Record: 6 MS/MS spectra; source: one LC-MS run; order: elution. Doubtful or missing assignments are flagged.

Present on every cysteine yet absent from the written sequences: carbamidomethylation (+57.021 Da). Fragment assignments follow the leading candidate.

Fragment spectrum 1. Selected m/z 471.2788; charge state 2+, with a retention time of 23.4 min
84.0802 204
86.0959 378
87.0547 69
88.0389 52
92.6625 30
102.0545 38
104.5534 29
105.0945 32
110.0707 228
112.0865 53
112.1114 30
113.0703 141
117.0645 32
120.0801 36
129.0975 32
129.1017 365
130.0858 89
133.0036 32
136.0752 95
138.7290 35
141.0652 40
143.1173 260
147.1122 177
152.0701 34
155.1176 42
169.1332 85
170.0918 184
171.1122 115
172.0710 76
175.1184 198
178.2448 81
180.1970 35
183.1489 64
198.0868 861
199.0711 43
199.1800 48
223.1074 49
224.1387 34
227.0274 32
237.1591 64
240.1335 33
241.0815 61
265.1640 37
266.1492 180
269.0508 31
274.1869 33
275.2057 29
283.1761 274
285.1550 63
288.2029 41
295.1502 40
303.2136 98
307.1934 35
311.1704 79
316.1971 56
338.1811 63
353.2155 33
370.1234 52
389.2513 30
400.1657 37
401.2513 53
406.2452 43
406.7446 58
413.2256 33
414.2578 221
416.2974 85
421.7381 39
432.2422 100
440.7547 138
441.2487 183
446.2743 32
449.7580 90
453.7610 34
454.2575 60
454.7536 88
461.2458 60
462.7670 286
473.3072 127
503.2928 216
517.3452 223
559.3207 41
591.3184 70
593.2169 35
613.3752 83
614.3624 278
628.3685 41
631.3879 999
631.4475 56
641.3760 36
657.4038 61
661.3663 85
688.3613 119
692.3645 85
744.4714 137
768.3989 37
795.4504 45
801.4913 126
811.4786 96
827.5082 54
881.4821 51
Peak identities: y1 +K (147.1122), y2 +R (303.2136), y3 +L (416.2974), y4 +T (517.3452), y5 +N (631.3879), y5++ (316.1971), y6 +L (744.4714), y7 +G (801.4913), y7++ (401.2513), b1 +(+26.02)-N (141.0652), b2 +G (198.0868), b3 +L (311.1704), b7 (795.4504), y1-H2O (129.1017), y1-NH3 (130.0858), y5-H2O (613.3752), y5-NH3 (614.3624), y5-H2O++ (307.1934), a1 (113.0703), a2 (170.0918), a3 (283.1761), parent-NH3++ (462.7670), int(GL-CO) (143.1173), int(GL) (171.1122), int(GLN) (285.1550), Imm-K-NH3 (84.0802), Imm-L/I (86.0959), Imm-N (87.0547), Imm-R-NH3 (112.0865)
Putative peptide: (+26.02)-NGLNTLRK (85%)
PTMs: an acetaldehyde adduct on the N-terminus; Taxon: Prevotella intermedia; Observed mass: 940.543 Da; Residues the ladder does not order: none

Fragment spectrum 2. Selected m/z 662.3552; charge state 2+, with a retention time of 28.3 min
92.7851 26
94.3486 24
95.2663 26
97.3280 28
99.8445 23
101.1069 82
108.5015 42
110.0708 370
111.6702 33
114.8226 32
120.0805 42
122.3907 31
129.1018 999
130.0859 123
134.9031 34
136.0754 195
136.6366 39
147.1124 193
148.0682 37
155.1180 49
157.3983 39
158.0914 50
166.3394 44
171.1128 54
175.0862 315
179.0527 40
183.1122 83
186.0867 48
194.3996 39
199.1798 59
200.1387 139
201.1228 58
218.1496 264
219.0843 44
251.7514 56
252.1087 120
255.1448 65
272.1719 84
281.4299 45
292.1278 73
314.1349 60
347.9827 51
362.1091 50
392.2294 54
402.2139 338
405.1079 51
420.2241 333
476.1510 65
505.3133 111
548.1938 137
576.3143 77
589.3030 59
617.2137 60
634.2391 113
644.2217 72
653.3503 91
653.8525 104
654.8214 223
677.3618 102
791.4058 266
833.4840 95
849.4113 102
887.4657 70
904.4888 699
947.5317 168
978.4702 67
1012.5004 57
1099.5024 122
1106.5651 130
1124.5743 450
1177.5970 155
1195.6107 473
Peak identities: y1 +K (147.1124), y2 +A (218.1496), y5 +GVW(+15.99) (576.3143), y6 +T (677.3618), y7 +N (791.4058), y10 +GYL (1124.5743), y11 +A (1195.6107), b2 +KA (200.1387), b4 +GY (420.2241), b9 (904.4888), b10 +W(+15.99) (1106.5651), b11 +A (1177.5970), b11++ (589.3030), y1-H2O (129.1018), y1-NH3 (130.0859), y2-NH3 (201.1228), b2-NH3 (183.1122), b4-H2O (402.2139), b9-NH3 (887.4657), a1 (101.1069), a4 (392.2294), parent-H2O++ (653.3503), int(AGY) (292.1278), Imm-Y (136.0754), parent-H2O++ M+1 (653.8525)
Putative peptide: KAGYLNTGVW(+15.99)AK (70%)
Observed mass: 1322.696 Da

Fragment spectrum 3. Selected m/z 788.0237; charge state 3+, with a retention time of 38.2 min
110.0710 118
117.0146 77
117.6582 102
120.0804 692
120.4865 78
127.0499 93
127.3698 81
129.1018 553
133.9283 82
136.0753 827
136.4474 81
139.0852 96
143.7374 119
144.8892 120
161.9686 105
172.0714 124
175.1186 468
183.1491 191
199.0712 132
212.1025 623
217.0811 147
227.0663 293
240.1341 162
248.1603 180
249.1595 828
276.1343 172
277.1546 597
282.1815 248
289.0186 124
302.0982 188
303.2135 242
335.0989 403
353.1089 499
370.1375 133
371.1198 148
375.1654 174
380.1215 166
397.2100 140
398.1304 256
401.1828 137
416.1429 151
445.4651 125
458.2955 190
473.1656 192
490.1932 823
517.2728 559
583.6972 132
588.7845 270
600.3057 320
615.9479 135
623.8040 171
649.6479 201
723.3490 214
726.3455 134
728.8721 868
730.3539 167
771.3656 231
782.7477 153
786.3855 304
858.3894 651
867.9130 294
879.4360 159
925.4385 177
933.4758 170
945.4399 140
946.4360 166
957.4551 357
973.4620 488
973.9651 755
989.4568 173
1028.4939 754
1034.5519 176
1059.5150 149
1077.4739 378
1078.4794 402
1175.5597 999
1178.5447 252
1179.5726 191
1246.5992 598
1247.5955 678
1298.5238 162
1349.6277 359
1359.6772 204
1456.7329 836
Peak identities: y1 +R (175.1186), y2 +K (303.2135), y4 +CH (600.3057), y6 +EE (858.3894), y7 +V (957.4551), y8 +A (1028.4939), y9 +F (1175.5597), y10 +A (1246.5992), y10++ (623.8040), y11 +L (1359.6772), y12 +P (1456.7329), y12++ (728.8721), y13++ +D (786.3855), y14++ +Y (867.9130), y16++ +PN (973.4620), b3 +EDG (302.0982), b4 +N (416.1429), b2-H2O (227.0663), b4-H2O (398.1304), a2 (217.0811), int(GN) (172.0714), int(NP) (212.1025), int(PLA) (282.1815), int(PNY) (375.1654), int(DPLA) (397.2100), int(PNYD) (490.1932), Imm-H (110.0710), Imm-F (120.0804), Imm-Y (136.0753), y16++ M+1 (973.9651), y10 M+1 (1247.5955)
Putative peptide: EDGNPNYDPLAFAVEECHKR via the M+1 peak (99%)
PTMs: only the fixed ones; Observed mass: 2361.049 Da (M+1 peak); Residues the ladder does not order: E1-G3, P5-N6, C17-H18

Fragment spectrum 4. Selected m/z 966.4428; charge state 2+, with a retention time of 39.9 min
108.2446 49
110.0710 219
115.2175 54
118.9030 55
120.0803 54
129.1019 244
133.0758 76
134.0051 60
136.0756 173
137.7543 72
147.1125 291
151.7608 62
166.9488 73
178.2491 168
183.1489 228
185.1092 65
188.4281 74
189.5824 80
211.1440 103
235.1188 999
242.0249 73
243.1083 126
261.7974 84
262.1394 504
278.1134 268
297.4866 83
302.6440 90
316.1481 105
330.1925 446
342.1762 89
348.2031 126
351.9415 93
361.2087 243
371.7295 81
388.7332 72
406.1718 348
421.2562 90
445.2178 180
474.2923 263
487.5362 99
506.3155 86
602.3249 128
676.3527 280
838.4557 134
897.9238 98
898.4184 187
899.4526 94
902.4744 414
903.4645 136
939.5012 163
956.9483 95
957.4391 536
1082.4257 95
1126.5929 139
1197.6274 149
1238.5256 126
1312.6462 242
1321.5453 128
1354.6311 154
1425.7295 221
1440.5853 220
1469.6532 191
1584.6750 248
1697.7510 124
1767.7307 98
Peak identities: y1 +K (147.1125), y2 +D (262.1394), y3 +V (361.2087), y4 +L (474.2923), y6 +SD (676.3527), y13 (1354.6311), y14 +D (1469.6532), y15 +N(+0.98) (1584.6750), y16 +I (1697.7510), y17++ +P (897.9238), b2 +HP (235.1188), b3 +I (348.2031), y1-H2O (129.1019), b3-H2O (330.1925), b4-H2O (445.2178), b10-H2O (1082.4257), b12-H2O (1238.5256), b14-H2O (1440.5853), parent-H2O++ (957.4391), int(PI-CO) (183.1489), int(PI) (211.1440), int(SDL) (316.1481), Imm-H (110.0710), Imm-F (120.0803), y17++ M+1 (898.4184)
Putative peptide: HPIN(+0.98)DGGTFCGVSDLVDK (98%)
PTMs: deamidation on N4; Observed mass: 1930.871 Da; Residues the ladder does not order: G6-V12, S13-D14

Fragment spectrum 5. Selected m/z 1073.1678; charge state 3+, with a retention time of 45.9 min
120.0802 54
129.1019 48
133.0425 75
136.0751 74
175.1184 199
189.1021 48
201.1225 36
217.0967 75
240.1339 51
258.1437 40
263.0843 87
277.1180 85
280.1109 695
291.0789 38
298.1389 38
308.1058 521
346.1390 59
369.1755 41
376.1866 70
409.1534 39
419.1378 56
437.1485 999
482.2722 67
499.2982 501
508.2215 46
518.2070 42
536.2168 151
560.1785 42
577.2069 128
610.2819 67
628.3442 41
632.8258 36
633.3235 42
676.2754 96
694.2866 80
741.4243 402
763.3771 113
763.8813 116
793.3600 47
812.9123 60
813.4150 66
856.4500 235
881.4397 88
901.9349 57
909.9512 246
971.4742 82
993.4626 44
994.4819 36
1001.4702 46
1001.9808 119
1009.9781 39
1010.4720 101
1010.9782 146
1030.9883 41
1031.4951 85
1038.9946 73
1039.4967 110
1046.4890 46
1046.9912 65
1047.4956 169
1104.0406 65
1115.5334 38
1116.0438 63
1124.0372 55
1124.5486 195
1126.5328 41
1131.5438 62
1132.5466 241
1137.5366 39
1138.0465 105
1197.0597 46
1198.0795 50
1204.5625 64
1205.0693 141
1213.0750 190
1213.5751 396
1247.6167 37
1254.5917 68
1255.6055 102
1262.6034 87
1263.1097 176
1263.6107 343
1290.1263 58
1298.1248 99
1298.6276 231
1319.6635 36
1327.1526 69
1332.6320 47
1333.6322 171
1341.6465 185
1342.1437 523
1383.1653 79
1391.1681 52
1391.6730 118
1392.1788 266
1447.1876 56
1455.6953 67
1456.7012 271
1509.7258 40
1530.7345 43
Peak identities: y1 +R (175.1184), y4 +PIN (499.2982), y5 +E (628.3442), y6 +L (741.4243), y7 +D (856.4500), y8 +D (971.4742), y10++ +HR (632.8258), y12++ +FN (763.3771), y13++ +V (812.9123), y14++ +H (881.4397), y15++ +G (909.9512), y17++ +GW (1031.4951), y20++ +YGL (1198.0795), y21++ +E (1262.6034), y22++ +A (1298.1248), y23++ +S (1341.6465), y24++ +V (1391.1681), y25++ +E (1455.6953), b2 +CF (308.1058), b3 +E (437.1485), b4 +V (536.2168), b6 +SA (694.2866), y4-NH3 (482.2722), y10-NH3 (1247.6167), y16-NH3++ (994.4819), y23-H2O++ (1332.6320), y25-NH3++ (1447.1876), b3-H2O (419.1378), b4-H2O (518.2070), b6-H2O (676.2754), a1 (133.0425), a2 (280.1109), a3 (409.1534), a4 (508.2215), int(VSA-H2O) (240.1339), int(VSA) (258.1437), int(FE) (277.1180), int(FEV) (376.1866), Imm-F (120.0802), Imm-Y (136.0751), y10++ M+1 (633.3235), y12++ M+1 (763.8813), y13++ M+1 (813.4150), y21++ M+1 (1263.1097), y21++ M+2 (1263.6107), y22++ M+1 (1298.6276), y23++ M+1 (1342.1437), y24++ M+1 (1391.6730), y24++ M+2 (1392.1788)
Putative peptide: CFEVSAEYGLGWGHVFNHRDDLEPINR (75%)
Observed mass: 3216.482 Da

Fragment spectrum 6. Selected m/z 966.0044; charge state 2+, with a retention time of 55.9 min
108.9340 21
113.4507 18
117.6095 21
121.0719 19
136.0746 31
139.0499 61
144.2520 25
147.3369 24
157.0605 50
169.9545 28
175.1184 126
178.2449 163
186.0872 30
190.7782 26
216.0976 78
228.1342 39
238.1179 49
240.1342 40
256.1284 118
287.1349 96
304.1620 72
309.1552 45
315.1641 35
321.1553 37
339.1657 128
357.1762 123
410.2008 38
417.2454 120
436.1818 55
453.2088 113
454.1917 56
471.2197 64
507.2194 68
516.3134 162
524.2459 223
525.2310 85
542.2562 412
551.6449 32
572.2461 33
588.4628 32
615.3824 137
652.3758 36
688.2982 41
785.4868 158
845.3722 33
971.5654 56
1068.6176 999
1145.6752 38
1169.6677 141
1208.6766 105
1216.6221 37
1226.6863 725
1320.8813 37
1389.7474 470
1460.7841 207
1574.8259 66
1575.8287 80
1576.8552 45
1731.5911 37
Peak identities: y1 +R (175.1184), y2 +E (304.1620), y3 +L (417.2454), y4 +V (516.3134), y5 +V (615.3824), y7 +GL (785.4868), y8 +W (971.5654), y9 +P (1068.6176), y10 +T (1169.6677), y11 +G (1226.6863), y12 +Y (1389.7474), y13 +A (1460.7841), y14 +N (1574.8259), b2 +(+42.01)-GG (157.0605), b3 +V (256.1284), b4 +T (357.1762), b5 +N (471.2197), b6 +A (542.2562), y2-NH3 (287.1349), y11-H2O (1208.6766), b2-H2O (139.0499), b3-H2O (238.1179), b4-H2O (339.1657), b5-H2O (453.2088), b5-NH3 (454.1917), b6-H2O (524.2459), b6-NH3 (525.2310), b7-NH3 (688.2982), b9-H2O (845.3722), a3 (228.1342), int(NA) (186.0872), int(TN) (216.0976), int(VTN) (315.1641), int(PWGLVV) (652.3758), Imm-Y (136.0746), y14 M+1 (1575.8287)
Putative peptide: (+42.01)-GGVTNAYGTPWGLVVLER (40%)
Observed mass: 1929.994 Da

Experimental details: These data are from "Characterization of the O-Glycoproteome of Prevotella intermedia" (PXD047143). The sample originates from Prevotella intermedia ATCC 25611 = DSM 20706. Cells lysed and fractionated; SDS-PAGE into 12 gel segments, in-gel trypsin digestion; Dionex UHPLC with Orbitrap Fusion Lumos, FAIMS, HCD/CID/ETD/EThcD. Sample conditions: strain: ATCC 25611. Cleaved with trypsin. For these measurements the instrument was Orbitrap Fusion Lumos.